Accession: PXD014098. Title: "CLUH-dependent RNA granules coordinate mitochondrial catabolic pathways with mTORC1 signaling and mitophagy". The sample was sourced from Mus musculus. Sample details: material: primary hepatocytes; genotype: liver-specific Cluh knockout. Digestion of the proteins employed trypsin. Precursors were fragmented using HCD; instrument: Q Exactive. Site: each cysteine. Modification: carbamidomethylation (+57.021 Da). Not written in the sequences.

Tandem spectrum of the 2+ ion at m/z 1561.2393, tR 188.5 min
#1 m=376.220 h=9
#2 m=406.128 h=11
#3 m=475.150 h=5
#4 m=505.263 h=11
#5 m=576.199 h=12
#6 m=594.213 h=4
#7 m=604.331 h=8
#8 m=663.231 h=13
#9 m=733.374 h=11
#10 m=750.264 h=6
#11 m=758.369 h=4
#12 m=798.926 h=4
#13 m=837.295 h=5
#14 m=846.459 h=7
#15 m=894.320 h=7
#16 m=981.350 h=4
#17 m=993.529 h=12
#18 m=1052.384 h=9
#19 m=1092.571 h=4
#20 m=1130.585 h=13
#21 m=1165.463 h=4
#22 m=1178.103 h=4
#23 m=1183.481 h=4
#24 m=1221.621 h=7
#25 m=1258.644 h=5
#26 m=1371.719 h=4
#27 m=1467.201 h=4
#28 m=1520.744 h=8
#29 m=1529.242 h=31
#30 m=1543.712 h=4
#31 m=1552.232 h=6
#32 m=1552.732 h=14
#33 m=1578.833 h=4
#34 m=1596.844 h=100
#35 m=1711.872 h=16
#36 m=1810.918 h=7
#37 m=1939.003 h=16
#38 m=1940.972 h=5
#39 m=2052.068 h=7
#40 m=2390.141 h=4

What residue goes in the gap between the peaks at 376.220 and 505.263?
The residue mass of glutamate (E) is 129.043, which matches the gap of 129.043.

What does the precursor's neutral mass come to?
3120.464 Da, which is the difference m/z − 1.00728 multiplied by 2.

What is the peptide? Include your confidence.
[+42.0106]-M[+15.9949]ESSTSSSGSALGAVDPQLQHFIEVETQK (near certain)

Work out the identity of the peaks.
y3	376.22
b3	406.13
b4-H2O	475.15
y4	505.26
b5-H2O	576.20
b5	594.21
y5	604.33
b6-H2O	663.23
y6	733.37
b7-H2O	750.26
b8-H2O	837.30
y7	846.46
b9-H2O	894.32
b10-H2O	981.35
y8	993.53
b11-H2O	1052.38
y9	1130.59
b12-H2O	1165.46
b12	1183.48
y10	1258.64
y11	1371.72
parent-CH4SO²⁺	1529.24
parent-H2O²⁺	1552.23
parent-NH3²⁺	1552.73
y13-H2O	1578.83
y13	1596.84
y14	1711.87
y17	1939.00
y18	2052.07

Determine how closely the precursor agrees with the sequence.
Calculation gives m/z 1561.2351, hence an error of +2.7 ppm.

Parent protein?
Mitochondrial import inner membrane translocase subunit Tim8 A (Timm8a1, Q9WVA2), residues 1 to 29.

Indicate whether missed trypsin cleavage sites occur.
None present.